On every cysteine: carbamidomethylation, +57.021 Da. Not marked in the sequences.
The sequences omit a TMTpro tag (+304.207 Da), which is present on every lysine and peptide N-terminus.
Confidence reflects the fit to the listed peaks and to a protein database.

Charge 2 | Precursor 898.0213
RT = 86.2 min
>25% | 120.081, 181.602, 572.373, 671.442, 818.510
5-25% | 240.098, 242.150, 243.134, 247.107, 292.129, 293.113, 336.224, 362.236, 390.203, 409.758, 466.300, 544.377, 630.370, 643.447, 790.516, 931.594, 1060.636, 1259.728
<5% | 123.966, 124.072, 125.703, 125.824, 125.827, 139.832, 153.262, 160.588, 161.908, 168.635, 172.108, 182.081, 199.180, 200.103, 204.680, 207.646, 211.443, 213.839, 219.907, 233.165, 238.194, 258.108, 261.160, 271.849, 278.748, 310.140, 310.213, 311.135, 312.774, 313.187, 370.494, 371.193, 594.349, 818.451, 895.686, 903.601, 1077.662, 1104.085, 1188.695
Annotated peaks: 182.081 (y1), 310.140 (y2), 362.236 (b1), 572.373 (b3), 671.442 (b4), 818.510 (b5), 931.594 (b6), 1060.636 (b7), 1188.695 (b8), 1259.728 (b9), 292.129 (y2-18), 293.113 (y2-17), 544.377 (a3), 643.447 (a4), 790.516 (a5), 903.601 (a6), 172.108 (QA-28 internal), 200.103 (QA internal), 233.165 (FL-28 internal), 240.098 (EQ-18 internal), 242.150 (IQ internal), 243.134 (LE internal), 258.108 (EQ internal), 261.160 (FL internal), 310.213 (PLV internal), 313.187 (QAL internal), 371.193 (LEQ internal), 390.203 (FLE internal), 120.081 (immonium F)
Proposed sequence: GPLVFLEQALIQY [secure]
Mods: only the fixed ones; Calculated mass: 1794.0252 Da; Precursor error: +1.6 ppm; Matched intensity: 73%; Bonds covered: 10 of 12; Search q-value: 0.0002; Protein match: Serine--tRNA ligase, cytoplasmic (Sars1, P26638); Position in protein: 198-210; Protein's organism: Mus musculus; Specificity: one end was not made by the enzyme

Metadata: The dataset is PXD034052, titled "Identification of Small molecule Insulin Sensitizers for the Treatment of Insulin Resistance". The sample originates from Mus musculus. Sample details: multiplex: pooled TMTpro-16plex channels of mixed experimental conditions. Enzymatic digestion was performed using trypsin. The spectra come from Orbitrap Eclipse, and fragmentation was by HCD.